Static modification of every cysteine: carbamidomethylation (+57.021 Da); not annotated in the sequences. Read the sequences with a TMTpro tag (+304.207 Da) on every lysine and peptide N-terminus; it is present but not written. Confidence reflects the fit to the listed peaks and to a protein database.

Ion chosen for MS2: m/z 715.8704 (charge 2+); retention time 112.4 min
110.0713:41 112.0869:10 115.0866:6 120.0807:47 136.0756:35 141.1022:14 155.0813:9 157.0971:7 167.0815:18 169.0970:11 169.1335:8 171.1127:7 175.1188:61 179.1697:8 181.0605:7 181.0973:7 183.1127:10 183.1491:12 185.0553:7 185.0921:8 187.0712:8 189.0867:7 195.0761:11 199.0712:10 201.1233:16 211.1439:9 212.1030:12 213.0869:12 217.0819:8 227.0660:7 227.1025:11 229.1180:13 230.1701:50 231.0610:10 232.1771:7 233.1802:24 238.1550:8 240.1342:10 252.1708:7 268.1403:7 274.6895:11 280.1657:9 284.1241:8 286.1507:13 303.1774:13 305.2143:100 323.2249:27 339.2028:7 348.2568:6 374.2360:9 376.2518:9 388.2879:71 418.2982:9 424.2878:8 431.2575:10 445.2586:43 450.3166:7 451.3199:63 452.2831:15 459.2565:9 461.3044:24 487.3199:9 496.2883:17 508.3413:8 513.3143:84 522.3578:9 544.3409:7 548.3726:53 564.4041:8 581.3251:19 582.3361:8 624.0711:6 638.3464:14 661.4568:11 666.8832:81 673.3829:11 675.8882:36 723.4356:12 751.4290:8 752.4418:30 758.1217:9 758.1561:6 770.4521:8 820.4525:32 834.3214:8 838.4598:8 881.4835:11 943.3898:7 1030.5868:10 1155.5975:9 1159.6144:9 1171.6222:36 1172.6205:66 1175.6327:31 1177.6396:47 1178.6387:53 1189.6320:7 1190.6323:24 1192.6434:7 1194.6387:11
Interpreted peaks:
y1 175.1188
y2 303.1774
y4 513.3143
b1 452.2831
b2 581.3251
b3 638.3464
b4 751.4290
y2-NH3 286.1507
y4-NH3 496.2883
y5-H3PO4 582.3361
y7-H3PO4 752.4418
y8-H3PO4 881.4835
b5-H3PO4 820.4525
b7-H3PO4 1030.5868
a1 424.2878
a4 723.4356
prec-H3PO4^2+ 666.8832
int(PLQ) 339.2028
imm R-NH3 112.0869
imm F 120.0807
whole tag 305.2143
Top hit: FEGLS[+79.9663]PLQR
Estimated confidence: 0.99
Elemental formula: C55[13C]7H101N14[15N]2O20P
Calculated mass: 1429.7291 Da
Error: -2.0 ppm
Share of listed intensity explained: 32%
Backbone bonds with an ion: 7 of 8
Observed mass: 1429.726 Da
Residues the ladder does not order: P6-L7

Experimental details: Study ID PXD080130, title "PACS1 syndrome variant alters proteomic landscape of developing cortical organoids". This sample is of Homo sapiens origin. Sample conditions: material: cortical organoids. The protein sample was treated with trypsin for digestion. Measured on Orbitrap Fusion Lumos (HCD).